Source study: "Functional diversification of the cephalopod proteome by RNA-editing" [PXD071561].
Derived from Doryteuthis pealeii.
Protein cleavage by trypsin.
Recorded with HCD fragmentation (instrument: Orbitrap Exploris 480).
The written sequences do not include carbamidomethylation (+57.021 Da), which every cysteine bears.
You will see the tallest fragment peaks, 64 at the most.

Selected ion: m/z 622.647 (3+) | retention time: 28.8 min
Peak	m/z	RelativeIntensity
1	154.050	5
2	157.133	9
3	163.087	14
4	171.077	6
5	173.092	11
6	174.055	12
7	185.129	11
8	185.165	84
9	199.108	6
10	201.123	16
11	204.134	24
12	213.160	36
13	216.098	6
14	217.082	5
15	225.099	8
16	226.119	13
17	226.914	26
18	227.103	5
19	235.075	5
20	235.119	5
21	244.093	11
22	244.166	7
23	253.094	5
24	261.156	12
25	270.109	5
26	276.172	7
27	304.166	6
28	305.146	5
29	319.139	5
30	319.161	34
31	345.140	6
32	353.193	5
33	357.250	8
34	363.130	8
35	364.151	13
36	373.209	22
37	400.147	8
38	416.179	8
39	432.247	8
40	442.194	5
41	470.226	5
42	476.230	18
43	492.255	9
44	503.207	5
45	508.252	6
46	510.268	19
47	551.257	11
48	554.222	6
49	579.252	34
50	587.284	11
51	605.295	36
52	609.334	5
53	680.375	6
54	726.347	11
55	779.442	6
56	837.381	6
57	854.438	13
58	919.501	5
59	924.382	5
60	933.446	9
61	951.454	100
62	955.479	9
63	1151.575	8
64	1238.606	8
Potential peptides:
1. IVATDQSSIPQTDHPEK | 90%
Mods: none
Calculated mass: 1864.9167 Da
Cleavages seen: 7 of 16
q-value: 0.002
From protein: Anion exchange protein (Q8I8G6)
Residues: 1088-1104
Measured neutral mass: 1864.919 Da
Peaks accounted for: 951.454 [y8]; 185.165 [a2]; 213.160 [b2]; 579.252 [int(PQTDH)]; 373.209 [y3]; 510.268 [y4]; 476.230 [y8(2+)]; 726.347 [y6]; 933.446 [y8-18]; 492.255 [y4-18]; 1238.606 [y11]; 416.179 [int(ATDQ)]; 1151.575 [y10]; 345.140 [int(TDQ)]; 837.381 [y7-17]; 442.194 [int(PQTD)]